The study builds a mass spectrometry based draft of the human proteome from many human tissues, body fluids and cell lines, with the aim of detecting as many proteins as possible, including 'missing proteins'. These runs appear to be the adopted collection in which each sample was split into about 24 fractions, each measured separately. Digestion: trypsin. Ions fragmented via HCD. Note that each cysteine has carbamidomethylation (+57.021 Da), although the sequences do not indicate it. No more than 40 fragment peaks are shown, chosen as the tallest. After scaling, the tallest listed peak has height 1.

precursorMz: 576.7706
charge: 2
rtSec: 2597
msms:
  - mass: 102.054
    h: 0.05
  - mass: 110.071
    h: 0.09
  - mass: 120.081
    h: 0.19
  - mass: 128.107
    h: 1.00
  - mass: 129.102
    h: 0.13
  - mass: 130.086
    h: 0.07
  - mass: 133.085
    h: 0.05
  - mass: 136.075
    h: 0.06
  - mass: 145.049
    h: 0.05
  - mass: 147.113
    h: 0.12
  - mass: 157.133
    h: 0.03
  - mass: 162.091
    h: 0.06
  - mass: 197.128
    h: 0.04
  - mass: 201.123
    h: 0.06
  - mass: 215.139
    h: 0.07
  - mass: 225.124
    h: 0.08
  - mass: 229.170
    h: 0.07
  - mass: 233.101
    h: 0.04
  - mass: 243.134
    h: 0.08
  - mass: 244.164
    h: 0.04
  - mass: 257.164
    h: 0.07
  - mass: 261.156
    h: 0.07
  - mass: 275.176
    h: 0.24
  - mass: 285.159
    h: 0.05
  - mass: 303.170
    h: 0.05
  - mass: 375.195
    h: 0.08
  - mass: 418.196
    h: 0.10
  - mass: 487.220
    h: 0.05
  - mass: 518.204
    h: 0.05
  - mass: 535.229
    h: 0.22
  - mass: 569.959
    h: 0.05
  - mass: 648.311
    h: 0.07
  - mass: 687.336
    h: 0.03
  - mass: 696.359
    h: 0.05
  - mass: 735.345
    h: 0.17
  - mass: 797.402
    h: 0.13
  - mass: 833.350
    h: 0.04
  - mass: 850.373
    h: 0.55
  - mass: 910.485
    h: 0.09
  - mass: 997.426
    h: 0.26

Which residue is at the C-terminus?
K (lysine).

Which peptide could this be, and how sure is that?
(ac)-LFDSICNNK (99%)

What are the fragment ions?
- 120.081: imm F
- 128.107: a1+
- 129.102: y1-H2O+
- 130.086: y1-NH3+
- 147.113: y1+
- 201.123: internal SI
- 261.156: y2+
- 275.176: a2+
- 285.159: b2-H2O+
- 303.170: b2+
- 375.195: y3+
- 418.196: b3+
- 487.220: b4-H2O+
- 518.204: y4-NH3+
- 535.229: y4+
- 648.311: y5+
- 735.345: y6+
- 833.350: y7-NH3+
- 850.373: y7+

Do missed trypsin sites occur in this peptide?
None.

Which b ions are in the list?
b2 and b3.